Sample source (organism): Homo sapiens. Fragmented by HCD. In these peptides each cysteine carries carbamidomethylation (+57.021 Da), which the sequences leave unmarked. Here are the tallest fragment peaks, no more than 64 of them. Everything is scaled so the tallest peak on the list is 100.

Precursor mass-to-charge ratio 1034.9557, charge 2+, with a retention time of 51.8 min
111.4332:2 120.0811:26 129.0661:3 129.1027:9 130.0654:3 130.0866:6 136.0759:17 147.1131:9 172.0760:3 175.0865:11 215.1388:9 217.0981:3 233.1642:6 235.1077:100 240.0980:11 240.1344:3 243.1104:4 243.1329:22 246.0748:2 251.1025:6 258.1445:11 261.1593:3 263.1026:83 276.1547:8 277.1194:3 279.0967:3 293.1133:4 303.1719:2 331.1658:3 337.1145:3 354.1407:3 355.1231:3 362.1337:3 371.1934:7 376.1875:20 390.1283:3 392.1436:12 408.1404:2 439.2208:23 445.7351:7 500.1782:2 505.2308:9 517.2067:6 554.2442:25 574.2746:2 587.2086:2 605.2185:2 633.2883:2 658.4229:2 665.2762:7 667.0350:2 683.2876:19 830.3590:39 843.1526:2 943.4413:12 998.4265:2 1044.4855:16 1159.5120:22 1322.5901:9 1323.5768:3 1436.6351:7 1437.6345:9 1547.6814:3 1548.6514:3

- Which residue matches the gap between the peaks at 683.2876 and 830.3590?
  Gap: 147.0714 | Match: phenylalanine (F) | Residue mass: 147.0684

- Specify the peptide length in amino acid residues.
  Its length is 16 residues.

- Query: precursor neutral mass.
  The calculation (m/z − 1.00728) × 2 returns 2067.897 Da.

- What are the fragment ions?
  120.08 immonium F, 129.10 y1-18, 130.09 y1-17, 136.08 immonium Y, 147.11 y1, 215.14 int TI, 233.16 int FL-28, 235.11 a2, 243.11 int QN, 243.13 int LE, 251.10 int YD-28, 258.14 y2-18, 261.16 int FL, 263.10 b2, 276.15 y2, 277.12 int FE, 279.10 int YD, 293.11 int YE, 371.19 int LEQ, 376.19 b3, 390.13 int EDY-18, 392.14 int FED, 408.14 int EDY, 439.22 y3, 505.23 b4, 554.24 y4, 633.29 b5, 665.28 y5-18, 683.29 y5, 830.36 y6, 943.44 y7, 1044.49 y8, 1159.51 y9, 1322.59 y10, 1436.64 y11, 1437.63 y11 isotope

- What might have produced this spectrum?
  1. DFLEQNYDTIFEDYEK (prob. 0.99)

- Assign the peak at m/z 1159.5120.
  At m/z 1159.5120 the ion is y9, which denotes the last 9 residues (DTIFEDYEK), charge 1+.

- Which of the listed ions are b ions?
  b2, b3, b4 and b5.